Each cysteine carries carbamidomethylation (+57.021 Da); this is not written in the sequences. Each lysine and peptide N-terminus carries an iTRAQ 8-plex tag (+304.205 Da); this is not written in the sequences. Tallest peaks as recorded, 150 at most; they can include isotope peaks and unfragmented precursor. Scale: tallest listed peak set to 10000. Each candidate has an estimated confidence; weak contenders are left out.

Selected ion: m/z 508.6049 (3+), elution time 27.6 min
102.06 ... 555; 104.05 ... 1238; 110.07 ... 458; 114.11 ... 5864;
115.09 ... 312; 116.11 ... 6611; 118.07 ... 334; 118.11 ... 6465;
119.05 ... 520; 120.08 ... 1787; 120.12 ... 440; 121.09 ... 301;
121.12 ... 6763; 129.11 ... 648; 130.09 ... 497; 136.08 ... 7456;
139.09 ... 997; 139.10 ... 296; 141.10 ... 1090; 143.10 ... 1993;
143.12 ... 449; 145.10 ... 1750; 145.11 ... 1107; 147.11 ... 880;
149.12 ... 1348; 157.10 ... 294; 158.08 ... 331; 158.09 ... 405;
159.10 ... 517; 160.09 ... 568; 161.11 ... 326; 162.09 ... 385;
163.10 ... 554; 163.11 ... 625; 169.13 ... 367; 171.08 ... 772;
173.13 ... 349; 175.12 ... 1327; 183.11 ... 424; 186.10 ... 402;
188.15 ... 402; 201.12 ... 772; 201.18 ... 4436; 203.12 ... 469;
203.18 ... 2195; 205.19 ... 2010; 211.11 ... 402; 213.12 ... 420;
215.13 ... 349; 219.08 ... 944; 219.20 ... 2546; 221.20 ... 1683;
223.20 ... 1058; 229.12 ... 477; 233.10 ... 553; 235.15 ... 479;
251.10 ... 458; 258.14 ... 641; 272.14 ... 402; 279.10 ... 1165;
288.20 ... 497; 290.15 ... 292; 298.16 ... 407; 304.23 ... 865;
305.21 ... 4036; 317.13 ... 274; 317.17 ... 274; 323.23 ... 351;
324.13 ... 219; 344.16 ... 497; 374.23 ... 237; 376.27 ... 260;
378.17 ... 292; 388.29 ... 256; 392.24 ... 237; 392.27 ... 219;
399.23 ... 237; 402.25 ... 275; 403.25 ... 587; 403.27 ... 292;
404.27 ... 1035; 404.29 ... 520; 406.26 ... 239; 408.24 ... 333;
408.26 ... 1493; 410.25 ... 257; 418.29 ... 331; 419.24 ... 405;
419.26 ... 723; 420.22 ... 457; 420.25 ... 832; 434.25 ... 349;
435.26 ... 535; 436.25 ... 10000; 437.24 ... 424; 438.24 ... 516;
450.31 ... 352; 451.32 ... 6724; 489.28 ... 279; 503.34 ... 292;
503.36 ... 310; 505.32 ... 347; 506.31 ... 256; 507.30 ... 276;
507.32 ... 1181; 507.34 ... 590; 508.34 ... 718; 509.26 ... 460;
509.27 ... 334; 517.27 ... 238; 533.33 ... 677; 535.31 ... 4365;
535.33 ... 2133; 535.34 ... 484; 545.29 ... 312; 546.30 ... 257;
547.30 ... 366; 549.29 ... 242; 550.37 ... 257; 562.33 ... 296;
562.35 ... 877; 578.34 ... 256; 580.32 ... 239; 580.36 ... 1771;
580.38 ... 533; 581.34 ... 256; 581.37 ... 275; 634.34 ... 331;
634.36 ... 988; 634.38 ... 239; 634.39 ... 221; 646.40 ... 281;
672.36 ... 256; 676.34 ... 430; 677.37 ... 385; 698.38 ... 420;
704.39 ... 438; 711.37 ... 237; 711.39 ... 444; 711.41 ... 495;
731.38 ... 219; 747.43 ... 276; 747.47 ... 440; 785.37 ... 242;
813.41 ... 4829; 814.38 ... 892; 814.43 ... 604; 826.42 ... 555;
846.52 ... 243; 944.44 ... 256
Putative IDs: {"MVYDMEK": 0.99}
Modified residues: only the fixed ones | Backbone bonds with an ion: 5 of 6 | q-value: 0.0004 | From protein: Nicastrin (NCSTN, A0ABI7WVA1) | Taxon: Felis catus | Order not shown by the fragments: V2-Y3
Identified fragments:
104.05 imm. M
114.11 reporter ion
116.11 reporter ion
118.11 reporter ion
120.12 reporter ion
121.12 reporter ion
136.08 imm. Y
305.21 intact tag
408.26 a1
436.25 b1
451.32 y1
562.35 y2-H2O
580.36 y2
581.37 y2 M+1
698.38 b3
711.39 y3
813.41 b4
826.42 y4
944.44 b5

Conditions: Sample from Felis catus. Sample conditions: time: 7 days post-infection. Digestion of the proteins employed trypsin. Mass spectrometer: TripleTOF 5600.